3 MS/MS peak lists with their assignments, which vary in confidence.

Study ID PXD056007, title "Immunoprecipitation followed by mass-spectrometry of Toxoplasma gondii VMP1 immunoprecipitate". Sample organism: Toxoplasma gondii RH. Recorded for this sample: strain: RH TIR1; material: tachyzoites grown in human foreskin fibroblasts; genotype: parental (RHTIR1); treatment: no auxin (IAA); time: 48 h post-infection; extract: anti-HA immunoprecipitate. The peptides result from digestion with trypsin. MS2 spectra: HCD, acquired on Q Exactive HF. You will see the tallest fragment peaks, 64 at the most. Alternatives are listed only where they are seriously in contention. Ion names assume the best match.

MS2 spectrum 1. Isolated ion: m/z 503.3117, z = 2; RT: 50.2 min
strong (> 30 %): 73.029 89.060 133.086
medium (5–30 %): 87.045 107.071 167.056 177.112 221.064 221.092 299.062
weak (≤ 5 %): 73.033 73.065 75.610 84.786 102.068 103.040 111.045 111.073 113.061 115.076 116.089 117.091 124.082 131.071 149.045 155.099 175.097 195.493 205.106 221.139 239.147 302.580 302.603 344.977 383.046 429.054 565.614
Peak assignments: no assignments
Call: not identified

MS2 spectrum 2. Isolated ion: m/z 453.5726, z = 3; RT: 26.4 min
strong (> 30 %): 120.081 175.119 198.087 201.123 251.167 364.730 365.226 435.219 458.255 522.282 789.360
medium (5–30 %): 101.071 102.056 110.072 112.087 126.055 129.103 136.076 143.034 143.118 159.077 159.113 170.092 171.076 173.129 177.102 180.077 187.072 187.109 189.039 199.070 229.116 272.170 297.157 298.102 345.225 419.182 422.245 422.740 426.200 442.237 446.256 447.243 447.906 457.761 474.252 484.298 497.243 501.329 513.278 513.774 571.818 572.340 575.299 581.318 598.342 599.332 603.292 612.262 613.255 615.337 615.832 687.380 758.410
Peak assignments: no assignments
Call: no peptide assigned

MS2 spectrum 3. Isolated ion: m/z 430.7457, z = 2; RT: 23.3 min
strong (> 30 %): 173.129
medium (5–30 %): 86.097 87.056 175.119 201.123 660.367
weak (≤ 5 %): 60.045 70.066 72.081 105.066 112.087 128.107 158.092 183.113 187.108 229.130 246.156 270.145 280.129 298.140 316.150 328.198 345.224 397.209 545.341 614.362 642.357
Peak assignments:
  175.12 y1
  545.34 y4
  660.37 y5
  201.12 b2
  316.15 b3
  158.09 y1-NH3
  642.36 y5-H2O
  183.11 b2-H2O
  298.14 b3-H2O
  60.05 a1
  173.13 a2
  86.10 imm(L/I)
  112.09 imm(R-NH3)
Call: SLDEKLR, probability 0.35